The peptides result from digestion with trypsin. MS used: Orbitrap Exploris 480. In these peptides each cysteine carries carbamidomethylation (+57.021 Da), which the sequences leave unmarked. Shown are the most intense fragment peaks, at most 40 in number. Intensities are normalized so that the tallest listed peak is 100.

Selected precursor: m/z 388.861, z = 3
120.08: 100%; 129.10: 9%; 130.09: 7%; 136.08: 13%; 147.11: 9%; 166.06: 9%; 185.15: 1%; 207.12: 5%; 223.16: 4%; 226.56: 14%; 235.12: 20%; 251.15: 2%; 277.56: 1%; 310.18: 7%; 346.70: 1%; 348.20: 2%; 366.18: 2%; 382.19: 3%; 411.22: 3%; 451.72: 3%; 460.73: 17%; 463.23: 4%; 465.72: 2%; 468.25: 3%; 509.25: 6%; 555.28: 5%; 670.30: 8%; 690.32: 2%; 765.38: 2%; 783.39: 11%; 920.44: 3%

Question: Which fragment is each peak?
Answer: 147.11 [y1]; 310.18 [y2]; 411.22 [y3]; 468.25 [y4]; 555.28 [y5]; 670.30 [y6]; 783.39 [y7]; 920.44 [y8]; 460.73 [y8^2]; 509.25 [y9^2]; 382.19 [b3]; 129.10 [y1-18]; 130.09 [y1-17]; 765.38 [y7-18]; 451.72 [y8-18^2]; 207.12 [internal-PH-28]; 223.16 [internal-HI-28]; 235.12 [internal-PH]; 251.15 [internal-HI]; 348.20 [internal-PHI]; 463.23 [internal-PHID]; 120.08 [immonium F]; 136.08 [immonium Y]

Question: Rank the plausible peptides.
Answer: FPHIDSGTYK
Probability correct: 0.99
Alternatives: -

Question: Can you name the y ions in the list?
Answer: y1, y2, y3, y4, y5, y6, y7, y8 and y9.

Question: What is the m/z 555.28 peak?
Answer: m/z 555.28 represents y5, namely the last 5 residues (SGTYK), charge 1+.

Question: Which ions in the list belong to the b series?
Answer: b3.

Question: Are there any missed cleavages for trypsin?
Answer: Zero missed sites.